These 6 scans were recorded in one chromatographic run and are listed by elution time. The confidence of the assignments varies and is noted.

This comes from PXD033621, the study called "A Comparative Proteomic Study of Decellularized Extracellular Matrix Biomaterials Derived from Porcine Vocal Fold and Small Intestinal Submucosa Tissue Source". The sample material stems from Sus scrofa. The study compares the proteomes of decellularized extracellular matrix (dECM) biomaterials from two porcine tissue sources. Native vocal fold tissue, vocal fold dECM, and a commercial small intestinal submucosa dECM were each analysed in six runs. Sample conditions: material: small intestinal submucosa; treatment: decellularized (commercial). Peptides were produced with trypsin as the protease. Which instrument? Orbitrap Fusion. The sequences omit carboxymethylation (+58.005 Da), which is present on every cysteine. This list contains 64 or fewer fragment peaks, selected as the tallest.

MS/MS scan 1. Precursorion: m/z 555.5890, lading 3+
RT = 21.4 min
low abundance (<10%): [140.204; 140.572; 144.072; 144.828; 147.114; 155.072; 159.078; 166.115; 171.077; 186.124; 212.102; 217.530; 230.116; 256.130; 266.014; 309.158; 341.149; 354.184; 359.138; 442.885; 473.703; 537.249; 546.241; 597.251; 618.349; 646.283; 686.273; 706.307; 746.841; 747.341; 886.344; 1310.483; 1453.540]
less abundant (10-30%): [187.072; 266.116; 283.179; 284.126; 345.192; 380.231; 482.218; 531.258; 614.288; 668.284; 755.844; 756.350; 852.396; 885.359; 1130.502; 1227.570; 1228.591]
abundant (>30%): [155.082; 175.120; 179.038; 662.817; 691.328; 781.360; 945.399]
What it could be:
1. GPEGPPGKP(ox)GEDGEP(ox)GR, probability 70%
Assignments: {"945.399": "y9", "662.817": "y13^2", "155.082": "b2", "691.328": "y14^2", "175.120": "y1", "614.288": "y12^2", "345.192": "y3", "1227.570": "y12", "756.350": "y15^2 13C", "531.258": "y5", "380.231": "internal PPGK", "755.844": "y15^2", "283.179": "internal PGK", "187.072": "internal EG", "284.126": "b3", "266.116": "b3-18", "1130.502": "y11", "186.124": "internal GK", "537.249": "y10^2", "341.149": "b4", "747.341": "y15-17^2", "646.283": "y6", "746.841": "y15-18^2", "256.130": "a3", "171.077": "internal P(ox)G", "309.158": "internal GPPG", "159.078": "internal EG-28"}

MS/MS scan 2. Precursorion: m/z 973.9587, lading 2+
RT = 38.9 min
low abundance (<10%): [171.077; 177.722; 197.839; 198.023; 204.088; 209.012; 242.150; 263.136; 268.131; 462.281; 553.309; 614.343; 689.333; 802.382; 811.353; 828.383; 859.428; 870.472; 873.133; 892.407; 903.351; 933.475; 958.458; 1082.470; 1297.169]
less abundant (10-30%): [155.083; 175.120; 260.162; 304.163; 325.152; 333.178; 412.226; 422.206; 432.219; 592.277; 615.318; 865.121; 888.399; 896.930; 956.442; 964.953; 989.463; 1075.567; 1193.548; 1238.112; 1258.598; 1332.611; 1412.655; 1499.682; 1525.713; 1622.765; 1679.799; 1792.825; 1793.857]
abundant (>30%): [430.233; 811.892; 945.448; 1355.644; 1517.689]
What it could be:
1. GPP(ox)GPP(ox)GPP(ox)GVTGTDGQP(ox)GP(ox)K, probability 75%
Assignments: {"430.233": "y4", "811.892": "y17^2", "1517.689": "b17", "945.448": "y20^2", "1355.644": "y14", "1525.713": "y16", "1792.825": "y19", "896.930": "y19^2", "964.953": "p-18^2", "1332.611": "b15", "155.083": "b2", "615.318": "y6", "592.277": "b7", "989.463": "y10", "422.206": "b5", "260.162": "y2", "1679.799": "y18", "1258.598": "y13", "1412.655": "y15", "1499.682": "b17-18", "888.399": "y9", "1622.765": "y17", "325.152": "b4", "958.458": "b11", "268.131": "b3", "242.150": "y2-18", "689.333": "b8", "802.382": "b9", "171.077": "internal P(ox)G"}

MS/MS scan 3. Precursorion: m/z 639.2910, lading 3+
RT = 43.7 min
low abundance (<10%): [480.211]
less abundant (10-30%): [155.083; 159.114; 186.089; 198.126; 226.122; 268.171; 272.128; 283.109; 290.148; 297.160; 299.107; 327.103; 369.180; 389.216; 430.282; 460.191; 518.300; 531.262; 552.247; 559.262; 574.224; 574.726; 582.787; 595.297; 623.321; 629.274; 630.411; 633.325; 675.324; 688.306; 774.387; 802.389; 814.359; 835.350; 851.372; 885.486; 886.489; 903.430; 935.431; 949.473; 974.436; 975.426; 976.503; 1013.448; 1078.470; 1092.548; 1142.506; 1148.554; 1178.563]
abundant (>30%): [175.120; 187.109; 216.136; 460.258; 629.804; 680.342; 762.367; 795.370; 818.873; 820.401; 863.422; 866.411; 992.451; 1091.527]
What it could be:
1. SKPGAAM(diox)VEM(ox)ADGYAVDR, probability 85%
Intensity explained: 40%; Cleavages seen: 12 of 17; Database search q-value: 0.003
Assignments: {"680.342": "y6", "795.370": "y7", "175.120": "y1", "866.411": "y8", "460.258": "y4", "216.136": "b2", "903.430": "b9", "460.191": "internal PGAAM(diox)", "559.262": "internal PGAAM(diox)V", "623.321": "y5", "774.387": "b8", "389.216": "y3", "552.247": "b11-18^2", "675.324": "b7", "226.122": "internal PGA", "297.160": "internal PGAA", "1142.506": "y10", "1013.448": "y9", "198.126": "b2-18", "290.148": "y2"}

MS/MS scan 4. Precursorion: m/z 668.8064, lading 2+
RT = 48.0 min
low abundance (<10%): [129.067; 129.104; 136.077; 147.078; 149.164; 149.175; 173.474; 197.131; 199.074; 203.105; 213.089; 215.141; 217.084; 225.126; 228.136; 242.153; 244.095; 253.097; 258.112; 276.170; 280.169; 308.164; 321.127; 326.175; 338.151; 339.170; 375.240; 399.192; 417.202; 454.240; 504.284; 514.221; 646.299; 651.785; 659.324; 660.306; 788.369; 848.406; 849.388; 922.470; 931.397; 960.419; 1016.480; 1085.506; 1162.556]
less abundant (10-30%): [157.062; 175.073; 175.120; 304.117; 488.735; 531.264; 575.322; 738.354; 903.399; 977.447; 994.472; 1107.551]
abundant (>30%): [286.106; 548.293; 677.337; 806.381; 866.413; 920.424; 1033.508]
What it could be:
1. SSELNEEPLM(diox)R, probability 90%
Intensity explained: 64%; Cleavages seen: 8 of 10; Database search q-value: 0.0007
Assignments: {"548.293": "y4", "920.424": "y7", "677.337": "y5", "286.106": "b3-18", "806.381": "y6", "1033.508": "y8", "304.117": "b3", "175.120": "y1", "157.062": "b2-18", "903.399": "y7-17", "175.073": "b2", "531.264": "y4-17", "659.324": "y5-18", "788.369": "y6-18", "660.306": "p-17^2", "199.074": "internal SE-18", "1162.556": "y9", "147.078": "a2", "244.095": "internal NE", "514.221": "b5-17", "228.136": "internal LN", "417.202": "b4", "1016.480": "y8-17", "338.151": "y2", "339.170": "y5^2", "217.084": "internal SE", "399.192": "b4-18", "321.127": "y2-17"}

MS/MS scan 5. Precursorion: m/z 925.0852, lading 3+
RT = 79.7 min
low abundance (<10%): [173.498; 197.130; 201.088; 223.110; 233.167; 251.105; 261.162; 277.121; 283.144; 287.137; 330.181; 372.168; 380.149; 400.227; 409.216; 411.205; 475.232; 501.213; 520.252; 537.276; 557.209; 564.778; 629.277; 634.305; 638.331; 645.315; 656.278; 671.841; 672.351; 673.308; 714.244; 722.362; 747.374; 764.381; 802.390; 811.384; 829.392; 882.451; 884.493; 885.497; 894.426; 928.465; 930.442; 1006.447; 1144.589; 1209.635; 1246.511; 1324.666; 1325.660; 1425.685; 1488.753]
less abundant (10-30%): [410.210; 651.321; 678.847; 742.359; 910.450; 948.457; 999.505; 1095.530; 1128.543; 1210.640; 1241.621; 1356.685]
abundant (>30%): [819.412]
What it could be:
1. AYHEQLSVAEITSSCFEPNSQM(ox)VK as its M+1 isotope, probability 95%
Intensity explained: 62%; Cleavages seen: 14 of 23; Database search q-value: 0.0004
Assignments: {"819.412": "y7", "1128.543": "b10", "948.457": "y8", "910.450": "b8-18", "999.505": "b9", "410.210": "y7^2", "742.359": "b6", "1241.621": "b11", "1095.530": "y9", "802.390": "y7-17", "928.465": "b8", "629.277": "b5", "930.442": "y8-18", "722.362": "y6", "829.392": "b7", "251.105": "b4^2", "811.384": "b7-18", "673.308": "internal PNSQM(ox)V", "1325.660": "b12-17", "372.168": "b3", "564.778": "b10^2", "201.088": "internal AE", "501.213": "b4", "277.121": "internal FE", "671.841": "b12^2", "1324.666": "b12-18"}

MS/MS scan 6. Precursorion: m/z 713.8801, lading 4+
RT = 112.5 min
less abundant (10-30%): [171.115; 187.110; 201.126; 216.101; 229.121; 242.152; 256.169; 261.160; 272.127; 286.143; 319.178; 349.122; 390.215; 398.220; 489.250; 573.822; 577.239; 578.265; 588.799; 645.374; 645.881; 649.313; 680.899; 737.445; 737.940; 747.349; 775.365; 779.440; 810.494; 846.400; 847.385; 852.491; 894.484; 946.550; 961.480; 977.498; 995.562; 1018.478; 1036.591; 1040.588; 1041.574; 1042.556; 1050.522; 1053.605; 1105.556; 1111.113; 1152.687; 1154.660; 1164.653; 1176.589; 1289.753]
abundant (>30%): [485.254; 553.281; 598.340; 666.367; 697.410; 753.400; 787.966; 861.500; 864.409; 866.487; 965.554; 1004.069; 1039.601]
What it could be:
1. GISNM(ox)LDVN(deam)GLFTLAHITQLVLSHNK, probability 90%
Intensity explained: 43%; Cleavages seen: 18 of 25
Assignments: {"861.500": "y15^2", "598.340": "y5", "1004.069": "y18^2", "787.966": "y14^2", "1039.601": "y9", "485.254": "y4", "697.410": "y6", "272.127": "internal VN(deam)G", "1152.687": "y10", "810.494": "y7", "261.160": "y2", "398.220": "y3", "1289.753": "y11", "171.115": "b2", "680.899": "y12^2", "1053.605": "y19^2", "737.940": "y13^2 13C", "747.349": "b7", "946.550": "y17^2", "1111.113": "y20^2", "645.881": "y11^2 13C", "645.374": "y11^2", "995.562": "y18-17^2", "852.491": "y15-18^2", "286.143": "internal N(deam)GL", "349.122": "internal SNM(ox)", "737.445": "y13^2"}